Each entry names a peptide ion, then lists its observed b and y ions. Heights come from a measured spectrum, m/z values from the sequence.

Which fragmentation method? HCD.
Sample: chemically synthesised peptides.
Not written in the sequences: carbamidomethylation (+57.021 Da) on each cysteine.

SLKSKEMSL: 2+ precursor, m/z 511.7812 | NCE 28
(132.102,190) (y1+)
(201.123,350) (b2+)
(219.134,420) (y2+)
(350.174,50) (y3+)
(402.718,130) (b7++)
(411.723,990) (y7++)
(416.250,70) (b4+)
(446.234,230) (b8++)
(468.265,160) (y8++)
(607.312,80) (y5+)
(673.388,120) (b6+)
(694.344,740) (y6+)
(804.428,310) (b7+)
(822.439,1000) (y7+)
(891.460,150) (b8+)

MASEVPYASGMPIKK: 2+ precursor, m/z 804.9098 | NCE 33
(147.113,20) (y1+)
(203.085,120) (b2+)
(275.208,70) (y2+)
(290.117,80) (b3+)
(419.159,210) (b4+)
(485.345,270) (y4+)
(518.228,40) (b5+)
(546.299,110) (y10++)
(595.834,20) (y11++)
(616.385,20) (y5+)
(673.407,50) (y6+)
(760.439,80) (y7+)
(831.476,80) (y8+)
(994.539,60) (y9+)
(1091.592,1000) (y10+)
(1190.660,70) (y11+)
(1319.703,20) (y12+)
(1406.735,40) (y13+)

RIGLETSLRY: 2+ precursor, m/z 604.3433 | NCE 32
(182.081,270) (y1+)
(270.192,60) (b2+)
(327.214,30) (b3+)
(338.182,60) (y2+)
(379.214,20) (b7++)
(440.298,90) (b4+)
(441.240,50) (y7++)
(451.266,40) (y3+)
(513.806,1000) (b9++)
(538.298,60) (y4+)
(569.341,460) (b5+)
(639.346,420) (y5+)
(670.388,200) (b6+)
(757.420,530) (b7+)
(768.389,100) (y6+)
(870.504,350) (b8+)
(881.473,70) (y7+)
(938.494,430) (y8+)
(1051.578,300) (y9+)

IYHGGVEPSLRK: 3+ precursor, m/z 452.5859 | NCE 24
(147.113,20) (y1+)
(277.155,80) (b2+)
(300.695,940) (y5++)
(303.214,10) (y2+)
(314.166,10) (b6++)
(378.687,140) (b7++)
(414.214,140) (b3+)
(416.298,70) (y3+)
(427.214,20) (b8++)
(443.261,10) (y8++)
(471.235,20) (b4+)
(471.772,260) (y9++)
(503.330,210) (y4+)
(528.257,60) (b5+)
(540.301,950) (y10++)
(600.383,1000) (y5+)
(605.322,10) (b11++)
(621.833,240) (y11++)
(627.325,380) (b6+)
(729.425,50) (y6+)
(756.367,360) (b7+)
(885.515,20) (y8+)
(942.537,50) (y9+)

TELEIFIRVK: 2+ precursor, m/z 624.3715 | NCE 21
(147.113,220) (y1+)
(231.098,730) (b2+)
(246.181,100) (y2+)
(344.182,270) (b3+)
(402.282,270) (y3+)
(473.224,450) (b4+)
(501.785,110) (b8++)
(509.326,1000) (y8++)
(515.366,240) (y4+)
(586.308,130) (b5+)
(662.435,720) (y5+)
(733.377,120) (b6+)
(775.519,590) (y6+)
(904.561,560) (y7+)
(1002.562,100) (b8+)
(1017.646,330) (y8+)
(1101.630,230) (b9+)

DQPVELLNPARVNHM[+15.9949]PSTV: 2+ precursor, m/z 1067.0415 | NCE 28
(110.071,78) (H immonium)
(118.086,20) (y1+)
(219.134,59) (y2+)
(244.093,274) (b2+)
(306.166,39) (y3+)
(341.146,98) (b3+)
(403.219,529) (y4+)
(440.214,98) (b4+)
(550.254,196) (y5+)
(569.257,196) (b5+)
(682.341,235) (b6+)
(687.313,118) (y6+)
(726.375,39) (y13++)
(782.917,39) (y14++)
(792.418,333) (b14++)
(795.425,157) (b7+)
(801.356,78) (y7+)
(865.936,1000) (b15++)
(900.424,59) (y8+)
(909.468,59) (b8+)
(945.499,490) (y17++)
(957.978,59) (b17++)
(1008.502,137) (b18++)
(1009.528,196) (y18++)
(1056.526,59) (y9+)
(1127.563,78) (y10+)
(1224.615,235) (y11+)
(1332.727,78) (b12+)
(1338.658,137) (y12+)
(1446.770,78) (b13+)
(1451.742,59) (y13+)
(1583.829,59) (b14+)

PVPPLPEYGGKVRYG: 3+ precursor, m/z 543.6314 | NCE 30
(197.128,143) (b2+)
(368.709,26) (y7++)
(450.240,91) (y8++)
(494.272,26) (y4+)
(563.288,221) (y10++)
(619.830,39) (y11++)
(668.356,234) (y12++)
(716.883,1000) (y13++)
(736.410,39) (y7+)
(899.473,13) (y8+)
(1125.569,78) (y10+)

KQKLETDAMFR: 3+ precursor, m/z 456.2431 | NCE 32
(175.119,260) (y1+)
(227.118,20) (y3++)
(257.161,100) (b2+)
(262.636,20) (y4++)
(314.195,20) (b5++)
(322.187,410) (y2+)
(364.719,40) (b6++)
(370.673,20) (y6++)
(385.256,40) (b3+)
(422.232,70) (b7++)
(453.228,580) (y3+)
(457.751,20) (b8++)
(498.340,20) (b4+)
(524.265,1000) (y4+)
(555.784,80) (y9++)
(619.814,30) (y10++)
(627.382,40) (b5+)
(639.292,650) (y5+)
(728.430,30) (b6+)
(740.340,440) (y6+)
(843.457,10) (b7+)
(869.382,190) (y7+)
(914.494,20) (b8+)
(982.466,180) (y8+)

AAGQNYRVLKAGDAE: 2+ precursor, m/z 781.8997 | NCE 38
(143.081,1000) (b2+)
(148.060,600) (y1+)
(200.103,240) (b3+)
(219.098,760) (y2+)
(328.162,160) (b4+)
(334.124,80) (y3+)
(381.188,130) (b7++)
(391.146,50) (y4+)
(430.722,80) (b8++)
(442.204,120) (b5+)
(462.183,140) (y5+)
(487.264,20) (b9++)
(551.312,130) (b10++)
(561.301,30) (y10++)
(586.830,540) (b11++)
(590.278,450) (y6+)
(605.268,70) (b6+)
(615.341,280) (b12++)
(618.323,20) (y11++)
(672.855,230) (b13++)
(682.352,40) (y12++)
(703.362,120) (y7+)
(708.373,20) (b14++)
(710.863,120) (y13++)
(746.381,70) (y14++)
(761.369,670) (b7+)
(802.430,50) (y8+)
(860.437,500) (b8+)
(958.532,130) (y9+)
(973.521,900) (b9+)
(1101.616,720) (b10+)
(1121.595,140) (y10+)
(1172.653,100) (b11+)
(1229.675,70) (b12+)
(1235.638,240) (y11+)
(1344.702,130) (b13+)
(1363.696,30) (y12+)
(1420.718,130) (y13+)
(1491.755,20) (y14+)

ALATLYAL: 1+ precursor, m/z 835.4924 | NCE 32
(132.102,18) (y1+)
(185.128,807) (b2+)
(203.139,123) (y2+)
(256.166,509) (b3+)
(357.213,1000) (b4+)
(366.202,123) (y3+)
(470.297,228) (b5+)
(633.361,88) (b6+)

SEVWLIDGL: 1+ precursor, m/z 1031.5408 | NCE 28
(189.123,20) (y2+)
(217.082,140) (b2+)
(304.150,100) (y3+)
(316.150,580) (b3+)
(417.234,90) (y4+)
(502.230,820) (b4+)
(530.318,130) (y5+)
(615.314,1000) (b5+)
(716.398,120) (y6+)
(728.398,230) (b6+)
(843.425,50) (b7+)
(900.446,50) (b8+)

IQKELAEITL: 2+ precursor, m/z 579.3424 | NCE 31
(132.102,320) (y1+)
(233.150,1000) (y2+)
(242.150,260) (b2+)
(406.729,130) (b7++)
(463.271,80) (b8++)
(499.287,100) (b4+)
(513.795,60) (b9++)
(612.372,100) (b5+)
(683.409,170) (b6+)
(812.451,640) (b7+)
(916.535,160) (y8+)
(925.535,270) (b8+)

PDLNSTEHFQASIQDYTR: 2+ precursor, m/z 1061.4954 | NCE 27
(175.119,80) (y1+)
(439.230,350) (y3+)
(440.214,90) (b4+)
(682.315,170) (y5+)
(683.331,50) (y11++)
(757.336,70) (b7+)
(795.400,70) (y6+)
(841.892,160) (y14++)
(882.432,290) (y7+)
(894.395,340) (b8+)
(898.914,230) (y15++)
(953.469,320) (y8+)
(955.456,1000) (y16++)
(1012.969,140) (y17++)
(1041.464,240) (b9+)
(1081.527,340) (y9+)
(1169.522,270) (b10+)
(1228.596,390) (y10+)
(1240.559,180) (b11+)
(1365.655,440) (y11+)
(1494.697,150) (y12+)
(1595.745,80) (y13+)
(1682.777,90) (y14+)
(1683.761,120) (b15+)